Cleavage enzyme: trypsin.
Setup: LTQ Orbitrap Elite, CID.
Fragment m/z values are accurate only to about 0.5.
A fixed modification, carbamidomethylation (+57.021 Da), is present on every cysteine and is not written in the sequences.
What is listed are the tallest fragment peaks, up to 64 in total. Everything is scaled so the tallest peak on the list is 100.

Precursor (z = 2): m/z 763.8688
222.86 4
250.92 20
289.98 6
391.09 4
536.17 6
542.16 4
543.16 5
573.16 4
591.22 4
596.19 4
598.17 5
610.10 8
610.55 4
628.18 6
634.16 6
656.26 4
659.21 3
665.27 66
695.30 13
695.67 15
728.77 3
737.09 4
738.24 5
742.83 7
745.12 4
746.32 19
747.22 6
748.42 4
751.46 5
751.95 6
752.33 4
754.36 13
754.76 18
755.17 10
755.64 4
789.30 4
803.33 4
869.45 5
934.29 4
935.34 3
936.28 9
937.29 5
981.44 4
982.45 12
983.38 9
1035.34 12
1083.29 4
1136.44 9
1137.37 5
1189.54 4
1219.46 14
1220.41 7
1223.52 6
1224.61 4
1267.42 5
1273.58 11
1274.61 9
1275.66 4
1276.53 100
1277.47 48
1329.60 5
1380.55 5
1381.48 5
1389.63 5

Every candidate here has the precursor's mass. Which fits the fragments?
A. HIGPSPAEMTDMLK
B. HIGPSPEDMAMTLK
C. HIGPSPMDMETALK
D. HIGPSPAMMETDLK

A

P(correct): 99%
Peak identities: 1276.53 = y12 | 1277.47 = y12 13C | 250.92 = b2 | 754.76 = p-H2O^2 | 695.67 = y13^2 | 1219.46 = y11 | 1035.34 = y9 | 1136.44 = b11 | 1220.41 = y11 13C | 289.98 = b3-H2O | 1137.37 = b11 13C | 1267.42 = b12 | 1381.48 = b13 13C | 1380.55 = b13 | 738.24 = y6 | 1389.63 = y13 | 789.30 = b8 | 391.09 = y3